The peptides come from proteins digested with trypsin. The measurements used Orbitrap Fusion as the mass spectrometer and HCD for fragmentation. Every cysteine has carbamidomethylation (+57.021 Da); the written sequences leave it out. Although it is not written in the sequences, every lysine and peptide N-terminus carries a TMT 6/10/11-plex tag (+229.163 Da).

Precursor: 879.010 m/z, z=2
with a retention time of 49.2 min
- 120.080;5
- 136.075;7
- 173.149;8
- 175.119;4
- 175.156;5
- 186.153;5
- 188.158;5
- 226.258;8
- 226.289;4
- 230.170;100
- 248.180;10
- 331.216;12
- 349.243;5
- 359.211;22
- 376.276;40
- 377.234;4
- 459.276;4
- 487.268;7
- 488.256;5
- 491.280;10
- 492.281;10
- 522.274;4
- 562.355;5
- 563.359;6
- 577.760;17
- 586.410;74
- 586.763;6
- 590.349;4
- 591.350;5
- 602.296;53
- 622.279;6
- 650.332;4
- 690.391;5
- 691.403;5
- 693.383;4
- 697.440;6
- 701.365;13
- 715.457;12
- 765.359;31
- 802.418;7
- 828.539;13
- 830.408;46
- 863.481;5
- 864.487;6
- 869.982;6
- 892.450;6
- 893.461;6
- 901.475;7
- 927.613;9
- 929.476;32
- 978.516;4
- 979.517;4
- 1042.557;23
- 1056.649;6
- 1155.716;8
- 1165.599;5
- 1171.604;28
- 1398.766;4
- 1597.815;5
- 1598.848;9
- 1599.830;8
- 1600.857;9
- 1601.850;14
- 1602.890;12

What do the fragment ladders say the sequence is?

Precursor at m/z 879.010 and 2+, hence neutral mass 1756.005 Da.

Take water plus a proton (19.018) as the start and read the y series from the C-terminus:
y1 376.276: +357.258 = K(+229.16)
y3 586.410: +210.134 = a gap (could be L/I + P, in either order)
y4 715.457: +129.047 = E
y5 828.539: +113.082 = L/I
y6 927.613: +99.074 = V
y7 1056.649: +129.036 = E
y8 1155.716: +99.067 = V
Last y ion to whole peptide (MH+): 601.30 = residues not identified by this step

b series | from N-terminus | start H+ (1.007):
b1 359.211: +358.204 = E with the terminal +229.16
b2 487.268: +128.057 = Q
b3 602.296: +115.028 = D
b4 701.365: +99.069 = V
b5 830.408: +129.043 = E
b6 929.476: +99.068 = V
b7 1042.557: +113.081 = L/I
b8 1171.604: +129.047 = E
From the last b ion to the whole peptide (MH+ - H2O): 567.40 = residues not identified by this step

Reading, N- to C-terminus: EQDVEVLE[210.134 Da]K (unresolved stretches are given as masses). I and L are not distinguished.

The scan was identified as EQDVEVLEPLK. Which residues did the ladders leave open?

- PL: calculated 210.137, observed 210.134
Its calculated mass is 1756.002 Da, and the precursor gives 1756.005.

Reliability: 0.99
Interpreted peaks: tag ion (230.170) | a1+ (331.216) | b1+ (359.211) | y1+ (376.276) | a2+ (459.276) | b2+ (487.268) | y3+ (586.410) | b3+ (602.296) | y4-H2O+ (697.440) | b4+ (701.365) | y4+ (715.457) | a5+ (802.418) | y5+ (828.539) | b5+ (830.408) | a6+ (901.475) | y6+ (927.613) | b6+ (929.476) | b7+ (1042.557) | y7+ (1056.649) | y8+ (1155.716) | b8+ (1171.604)